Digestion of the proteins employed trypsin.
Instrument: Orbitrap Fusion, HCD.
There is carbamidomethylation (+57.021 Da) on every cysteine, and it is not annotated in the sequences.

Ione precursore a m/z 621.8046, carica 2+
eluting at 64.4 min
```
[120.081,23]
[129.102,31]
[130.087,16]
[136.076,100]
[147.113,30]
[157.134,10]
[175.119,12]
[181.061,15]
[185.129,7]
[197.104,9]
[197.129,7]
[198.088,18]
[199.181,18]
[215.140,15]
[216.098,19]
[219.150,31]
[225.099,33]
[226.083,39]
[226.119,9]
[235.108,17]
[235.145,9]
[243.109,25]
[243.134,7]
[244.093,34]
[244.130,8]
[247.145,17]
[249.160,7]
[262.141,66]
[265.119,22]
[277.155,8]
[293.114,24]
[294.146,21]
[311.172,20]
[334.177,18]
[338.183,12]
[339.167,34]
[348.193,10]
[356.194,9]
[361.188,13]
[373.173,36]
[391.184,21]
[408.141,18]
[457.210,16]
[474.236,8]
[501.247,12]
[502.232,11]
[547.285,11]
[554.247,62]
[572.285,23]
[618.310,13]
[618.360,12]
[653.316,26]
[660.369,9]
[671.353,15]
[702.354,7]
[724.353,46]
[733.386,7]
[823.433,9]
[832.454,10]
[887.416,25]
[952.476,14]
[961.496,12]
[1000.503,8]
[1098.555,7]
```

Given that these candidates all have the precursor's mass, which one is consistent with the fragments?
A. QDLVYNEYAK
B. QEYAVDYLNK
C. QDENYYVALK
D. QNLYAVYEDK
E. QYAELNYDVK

Answer: D
Matched b and y ions stand at 2 for A, 1 for B, 2 for C, 10 for D and 1 for E.

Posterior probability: 0.99
Assignments:
129.102: y1-H2O
130.087: y1-NH3
136.076: imm. Y
147.113: y1
225.099: b2-H2O
226.083: b2-NH3
235.108: int YA
243.109: b2
244.130: y2-H2O
249.160: int LY-CO
262.141: y2
265.119: int YE-CO
277.155: int LY
293.114: int YE
334.177: int YAV
338.183: b3-H2O
339.167: b3-NH3
348.193: int LYA
356.194: b3
373.173: y3-H2O
391.184: y3
408.141: int YED
501.247: b4-H2O
502.232: b4-NH3
554.247: y4
572.285: b5-H2O
653.316: y5
671.353: b6-H2O
724.353: y6
887.416: y7
1000.503: y8